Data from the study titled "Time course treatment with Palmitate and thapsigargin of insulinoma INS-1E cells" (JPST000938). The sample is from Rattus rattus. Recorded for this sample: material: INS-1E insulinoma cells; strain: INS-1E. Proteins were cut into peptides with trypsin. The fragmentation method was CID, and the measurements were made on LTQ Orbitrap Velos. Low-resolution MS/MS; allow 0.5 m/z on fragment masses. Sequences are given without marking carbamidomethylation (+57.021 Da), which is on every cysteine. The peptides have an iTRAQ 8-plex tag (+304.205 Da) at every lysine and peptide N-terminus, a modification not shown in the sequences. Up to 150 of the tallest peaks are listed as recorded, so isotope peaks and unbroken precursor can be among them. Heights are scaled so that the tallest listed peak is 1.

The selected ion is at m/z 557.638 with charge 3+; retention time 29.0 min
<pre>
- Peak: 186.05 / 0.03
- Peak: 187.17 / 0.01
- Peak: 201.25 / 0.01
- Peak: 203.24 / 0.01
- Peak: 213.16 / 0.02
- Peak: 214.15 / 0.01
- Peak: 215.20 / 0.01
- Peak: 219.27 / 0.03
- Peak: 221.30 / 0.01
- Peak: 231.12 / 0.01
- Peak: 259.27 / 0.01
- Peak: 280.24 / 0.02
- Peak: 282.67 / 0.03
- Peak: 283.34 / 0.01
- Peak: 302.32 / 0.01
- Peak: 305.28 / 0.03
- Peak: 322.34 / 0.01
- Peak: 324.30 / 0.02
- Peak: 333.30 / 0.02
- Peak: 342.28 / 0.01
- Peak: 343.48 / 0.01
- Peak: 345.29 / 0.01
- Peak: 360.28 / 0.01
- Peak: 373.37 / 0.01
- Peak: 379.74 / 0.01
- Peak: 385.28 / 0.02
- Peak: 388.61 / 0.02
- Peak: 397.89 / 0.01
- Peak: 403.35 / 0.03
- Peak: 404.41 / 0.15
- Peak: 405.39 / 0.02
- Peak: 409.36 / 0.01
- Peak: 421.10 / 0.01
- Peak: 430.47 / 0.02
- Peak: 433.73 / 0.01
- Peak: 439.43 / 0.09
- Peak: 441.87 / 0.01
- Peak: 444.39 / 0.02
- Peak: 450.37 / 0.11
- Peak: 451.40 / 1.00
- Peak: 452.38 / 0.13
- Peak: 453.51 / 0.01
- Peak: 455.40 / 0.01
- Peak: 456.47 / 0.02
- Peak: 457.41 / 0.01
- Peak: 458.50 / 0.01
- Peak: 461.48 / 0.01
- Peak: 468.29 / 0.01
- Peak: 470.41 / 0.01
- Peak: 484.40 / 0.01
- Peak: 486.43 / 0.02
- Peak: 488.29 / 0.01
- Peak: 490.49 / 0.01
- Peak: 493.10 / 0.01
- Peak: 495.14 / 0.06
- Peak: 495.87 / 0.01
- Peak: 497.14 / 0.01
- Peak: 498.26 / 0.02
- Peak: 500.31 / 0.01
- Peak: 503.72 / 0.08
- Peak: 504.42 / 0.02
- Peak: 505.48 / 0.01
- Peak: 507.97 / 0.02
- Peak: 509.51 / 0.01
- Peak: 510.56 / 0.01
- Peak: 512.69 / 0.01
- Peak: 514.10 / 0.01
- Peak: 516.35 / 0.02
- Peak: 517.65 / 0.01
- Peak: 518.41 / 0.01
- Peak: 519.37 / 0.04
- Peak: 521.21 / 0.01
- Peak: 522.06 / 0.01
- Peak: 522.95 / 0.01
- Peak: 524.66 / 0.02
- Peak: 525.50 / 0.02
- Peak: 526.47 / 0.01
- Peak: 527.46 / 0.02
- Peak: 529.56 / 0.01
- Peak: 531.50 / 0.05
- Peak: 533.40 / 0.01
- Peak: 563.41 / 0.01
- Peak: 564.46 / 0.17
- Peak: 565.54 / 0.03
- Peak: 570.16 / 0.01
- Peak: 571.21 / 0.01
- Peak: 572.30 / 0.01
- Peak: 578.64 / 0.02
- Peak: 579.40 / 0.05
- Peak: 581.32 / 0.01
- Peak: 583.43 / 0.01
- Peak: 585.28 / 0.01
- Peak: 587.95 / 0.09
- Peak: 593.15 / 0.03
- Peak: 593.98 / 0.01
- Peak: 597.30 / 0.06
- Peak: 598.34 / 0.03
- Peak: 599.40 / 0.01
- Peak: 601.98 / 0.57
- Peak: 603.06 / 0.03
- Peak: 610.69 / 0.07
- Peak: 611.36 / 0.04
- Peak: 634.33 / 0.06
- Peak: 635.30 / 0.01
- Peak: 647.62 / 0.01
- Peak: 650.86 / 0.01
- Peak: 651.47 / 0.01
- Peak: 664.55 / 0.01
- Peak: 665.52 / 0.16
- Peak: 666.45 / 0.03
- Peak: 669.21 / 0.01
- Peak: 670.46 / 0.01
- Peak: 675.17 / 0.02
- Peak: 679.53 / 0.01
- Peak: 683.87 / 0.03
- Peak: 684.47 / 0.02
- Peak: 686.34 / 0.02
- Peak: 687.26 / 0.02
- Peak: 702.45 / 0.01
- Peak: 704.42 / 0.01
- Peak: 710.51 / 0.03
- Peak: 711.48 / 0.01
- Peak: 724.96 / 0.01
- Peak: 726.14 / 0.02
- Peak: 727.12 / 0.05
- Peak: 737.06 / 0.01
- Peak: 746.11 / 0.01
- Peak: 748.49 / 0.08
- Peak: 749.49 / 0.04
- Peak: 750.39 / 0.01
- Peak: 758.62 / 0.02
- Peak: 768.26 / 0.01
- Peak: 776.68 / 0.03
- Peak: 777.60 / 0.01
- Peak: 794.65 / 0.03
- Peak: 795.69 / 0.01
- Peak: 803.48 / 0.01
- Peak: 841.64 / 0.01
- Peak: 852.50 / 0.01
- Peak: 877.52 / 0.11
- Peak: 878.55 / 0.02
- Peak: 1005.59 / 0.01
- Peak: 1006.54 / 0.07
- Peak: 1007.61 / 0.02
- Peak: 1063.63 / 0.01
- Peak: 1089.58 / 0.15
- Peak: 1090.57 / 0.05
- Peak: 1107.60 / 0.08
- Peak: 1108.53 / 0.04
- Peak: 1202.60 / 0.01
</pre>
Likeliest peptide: VDDNEETIK
Conf.: confident
Next best: none close
Elemental formula: C57[13C]14H119N17[15N]2O26; Bonds covered: 6 of 8; Residues the ladder does not order: D2-N4
Assignments: y1 451.40 | b8-H2O++ 601.98 | y2 564.46 | y3 665.52 | b7-H2O 1089.58 | b1 404.41 | y1 M+1 452.38 | b5 877.52 | b5++ 439.43 | b7 1107.60 | b4 748.49 | b6++ 503.72 | b6 1006.54 | b4 M+1 749.49 | b7 M+1 1108.53 | y2 M+1 565.54 | y4 794.65 | y3 M+1 666.45 | b5 M+1 878.55 | b6 M+1 1007.61 | b1 M+1 405.39 | y4 M+1 795.69